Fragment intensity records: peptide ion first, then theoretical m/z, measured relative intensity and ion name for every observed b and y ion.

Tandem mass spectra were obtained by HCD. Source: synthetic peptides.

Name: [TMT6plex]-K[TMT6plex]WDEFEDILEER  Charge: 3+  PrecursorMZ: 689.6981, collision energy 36
175.119 22 y_1
294.218 6 b_1²⁺
304.162 28 y_2
387.257 3 b_2²⁺
433.204 2 y_3
444.771 49 b_3²⁺
509.292 13 b_4²⁺
546.288 4 y_4
582.826 7 b_5²⁺
587.428 2 b_1
647.348 10 b_6²⁺
659.372 23 y_5
704.861 100 b_7²⁺
761.403 28 b_8²⁺
774.399 7 y_6
817.945 10 b_9²⁺
882.466 11 b_10²⁺
888.534 2 b_3
903.442 4 y_7
946.988 6 b_11²⁺
1050.510 5 y_8
1179.553 12 y_9
1294.580 3 y_10
1408.715 2 b_7
1480.659 4 y_11

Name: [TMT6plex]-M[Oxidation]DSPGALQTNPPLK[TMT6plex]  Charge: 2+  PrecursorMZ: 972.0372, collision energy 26
376.276 21 y_1
377.206 4 b_1
492.233 29 b_2
579.265 17 b_3
586.413 8 y_3
682.909 4 y_11²⁺
683.465 100 y_4
797.508 12 y_5
804.376 8 b_6
898.556 12 y_6
917.460 8 b_7
1026.615 8 y_7
1045.519 4 b_8
1139.699 4 y_8
1146.566 4 b_9
1260.609 33 b_10
1364.810 17 y_11
1451.842 17 y_12
1567.799 4 b_13

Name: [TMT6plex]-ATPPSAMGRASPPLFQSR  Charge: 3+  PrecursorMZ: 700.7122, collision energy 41
175.119 93 y_1
262.151 14 y_2
301.207 90 b_1
390.210 10 y_3
402.255 100 b_2
422.737 16 y_7²⁺
537.278 17 y_4
549.800 22 b_9²⁺
628.835 46 b_11²⁺
650.362 10 y_5
683.393 22 b_5
725.887 16 b_13²⁺
747.415 37 y_6
754.430 42 b_6
782.429 35 b_14²⁺
801.414 17 y_15²⁺
844.468 70 y_7
849.941 49 y_16²⁺
855.964 12 b_15²⁺
885.470 8 b_7
900.465 14 y_17²⁺
931.500 39 y_8
963.509 12 b_17²⁺
1002.537 31 y_9

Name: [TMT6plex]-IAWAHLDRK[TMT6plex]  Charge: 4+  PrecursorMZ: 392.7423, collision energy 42
266.692 24 y_2²⁺
299.854 7 y_5³⁺
324.206 7 y_3²⁺
343.254 99 b_1
376.276 20 y_1
380.748 28 y_4²⁺
414.291 100 b_2
449.277 19 y_5²⁺
484.796 14 y_6²⁺
532.377 1 y_2
577.835 2 y_7²⁺
600.371 15 b_3
613.354 2 y_8²⁺
671.408 5 b_4
760.488 1 y_4

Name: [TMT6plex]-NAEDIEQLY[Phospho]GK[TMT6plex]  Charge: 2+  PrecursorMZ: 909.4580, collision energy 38
344.213 52 b_1
376.276 25 y_1
415.250 27 b_2
433.297 44 y_2
544.293 26 b_3
659.320 100 b_4
676.327 24 y_3
772.404 19 b_5
789.411 15 y_4
901.446 47 b_6
1029.505 21 b_7
1046.512 4 y_6
1142.589 9 b_8
1159.596 9 y_7
1274.623 3 y_8
1403.666 1 y_9
1474.703 2 y_10